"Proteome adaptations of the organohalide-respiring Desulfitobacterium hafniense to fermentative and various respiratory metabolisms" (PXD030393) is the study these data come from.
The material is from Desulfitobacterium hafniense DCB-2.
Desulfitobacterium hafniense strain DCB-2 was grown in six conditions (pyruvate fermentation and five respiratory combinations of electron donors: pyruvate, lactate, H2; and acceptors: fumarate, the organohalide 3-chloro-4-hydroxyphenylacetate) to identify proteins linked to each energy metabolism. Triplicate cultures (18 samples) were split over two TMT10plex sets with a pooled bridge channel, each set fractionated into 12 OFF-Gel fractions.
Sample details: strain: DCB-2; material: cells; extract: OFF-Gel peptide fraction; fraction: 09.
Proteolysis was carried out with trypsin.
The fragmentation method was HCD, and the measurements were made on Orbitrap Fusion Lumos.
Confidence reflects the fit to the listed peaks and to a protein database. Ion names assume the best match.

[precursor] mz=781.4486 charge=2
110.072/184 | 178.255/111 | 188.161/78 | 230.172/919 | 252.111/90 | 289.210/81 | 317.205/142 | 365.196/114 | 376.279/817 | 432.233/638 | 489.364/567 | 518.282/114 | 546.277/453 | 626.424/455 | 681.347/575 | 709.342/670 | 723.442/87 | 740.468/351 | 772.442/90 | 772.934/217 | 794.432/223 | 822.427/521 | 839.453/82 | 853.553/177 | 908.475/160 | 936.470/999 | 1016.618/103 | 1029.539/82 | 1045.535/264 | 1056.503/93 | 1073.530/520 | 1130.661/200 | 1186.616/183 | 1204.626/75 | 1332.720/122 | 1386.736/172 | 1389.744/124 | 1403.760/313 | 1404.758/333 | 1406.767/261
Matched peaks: y1 +K[TMT6plex] 376.279, y2 +L 489.364, y3 +H 626.424, y4 +N 740.468, y5 +L 853.553, y6 +Y 1016.618, y7 +N 1130.661, b1 +[TMT6plex]-S 317.205, b2 +D 432.233, b3 +N 546.277, b4 +Y 709.342, b5 +L 822.427, b6 +N 936.470, b7 +H 1073.530, b8 +L 1186.616, y4-NH3 723.442, b7-NH3 1056.503, a1 289.210, a3 518.282, a4 681.347, a5 794.432, a6 908.475, a7 1045.535, prec-H2O^2 772.442, prec-NH3^2 772.934, int(NH) 252.111, int(LNH) 365.196, imm H 110.072, tag ion 230.172
Putative peptide: [TMT6plex]-SDNYLNHLK[TMT6plex] - very strong, 99%
Modifications: a TMT 6/10/11-plex tag on the N-terminus and a TMT 6/10/11-plex tag on K9
Calculated monoisotopic mass: 1560.8666 Da
Precursor mass error: +10.3 ppm
Share of listed intensity explained: 85%
Backbone bonds with an ion: 8 of 8
Source protein: Saccharopine dehydrogenase (Dhaf_1555, B8FP80)
Organism: Desulfitobacterium hafniense